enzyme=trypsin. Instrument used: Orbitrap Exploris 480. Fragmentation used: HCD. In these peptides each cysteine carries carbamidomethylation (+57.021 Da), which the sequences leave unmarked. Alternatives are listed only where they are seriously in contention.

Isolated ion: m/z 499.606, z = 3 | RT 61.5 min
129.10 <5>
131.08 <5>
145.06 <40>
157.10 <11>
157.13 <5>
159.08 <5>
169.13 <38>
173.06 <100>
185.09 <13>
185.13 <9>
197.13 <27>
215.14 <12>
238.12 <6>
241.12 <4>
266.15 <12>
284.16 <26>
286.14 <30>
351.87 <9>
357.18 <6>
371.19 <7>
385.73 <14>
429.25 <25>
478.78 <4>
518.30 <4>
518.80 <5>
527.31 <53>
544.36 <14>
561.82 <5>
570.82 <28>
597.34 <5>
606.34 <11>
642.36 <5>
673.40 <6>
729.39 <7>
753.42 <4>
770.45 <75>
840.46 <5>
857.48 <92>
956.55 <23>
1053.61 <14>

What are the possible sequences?
1) (+43.01)-ELASPVSPELRQK (fairly confident)

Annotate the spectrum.
- y1-H2O, 129.10
- internal-AS-CO, 131.08
- a1, 145.06
- internal-SP-CO, 157.10
- internal-LA-CO, 157.13
- internal-AS, 159.08
- internal-PV-CO, 169.13
- b1, 173.06
- internal-SP, 185.09
- internal-LA, 185.13
- internal-PV, 197.13
- internal-SPV-H2O, 266.15
- internal-SPV, 284.16
- b2, 286.14
- b3, 357.18
- internal-SPVS, 371.19
- y6++, 385.73
- y7++, 429.25
- y8++, 478.78
- y9-H2O++, 518.30
- y9-H2O++ iso1, 518.80
- y9++, 527.31
- y4, 544.36
- y10-H2O++, 561.82
- y10++, 570.82
- y11-H2O++, 597.34
- y11++, 606.34
- y5, 673.40
- y6-NH3, 753.42
- y6, 770.45
- y7-NH3, 840.46
- y7, 857.48
- y8, 956.55
- y9, 1053.61